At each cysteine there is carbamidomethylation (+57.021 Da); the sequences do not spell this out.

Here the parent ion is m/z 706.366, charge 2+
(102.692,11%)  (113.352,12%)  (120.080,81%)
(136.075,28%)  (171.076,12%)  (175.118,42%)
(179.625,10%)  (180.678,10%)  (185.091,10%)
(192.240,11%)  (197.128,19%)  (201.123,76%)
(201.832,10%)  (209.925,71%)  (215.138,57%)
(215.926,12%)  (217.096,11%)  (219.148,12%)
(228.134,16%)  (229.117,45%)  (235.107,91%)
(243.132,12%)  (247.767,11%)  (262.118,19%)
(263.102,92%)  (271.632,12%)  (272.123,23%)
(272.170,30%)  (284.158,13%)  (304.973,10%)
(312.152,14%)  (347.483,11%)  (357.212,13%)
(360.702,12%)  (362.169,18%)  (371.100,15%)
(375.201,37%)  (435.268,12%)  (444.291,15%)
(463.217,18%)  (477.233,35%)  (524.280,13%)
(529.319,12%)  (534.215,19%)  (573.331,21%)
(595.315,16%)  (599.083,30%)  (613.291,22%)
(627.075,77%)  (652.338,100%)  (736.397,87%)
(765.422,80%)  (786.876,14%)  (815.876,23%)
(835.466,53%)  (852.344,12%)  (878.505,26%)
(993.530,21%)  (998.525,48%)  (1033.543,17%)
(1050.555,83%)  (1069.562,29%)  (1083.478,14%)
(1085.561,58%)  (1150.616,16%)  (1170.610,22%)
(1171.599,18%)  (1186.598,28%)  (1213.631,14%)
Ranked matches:
#1 DFVGDIIGASYVR: 99%
PTMs: none
Molecular formula: C64H98N16O20
Explained intensity: 36%
Protein: Endothelin-converting enzyme 1-like (LOC116294768, A0A6P8HST7)
Protein positions: 395-407
Annotation: 120.080 = Imm-F | 136.075 = Imm-Y | 175.118 = y1 | 235.107 = a2 | 263.102 = b2 | 272.123 = int VGD | 362.169 = b3 | 524.280 = y4 | 534.215 = b5 | 595.315 = y5 | 652.338 = y6 | 765.422 = y7 | 878.505 = y8 | 993.530 = y9 | 1050.555 = y10

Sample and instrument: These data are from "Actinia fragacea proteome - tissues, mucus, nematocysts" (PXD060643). Origin (species): Actinia fragacea. enzyme=trypsin. The instrument was Q Exactive HF.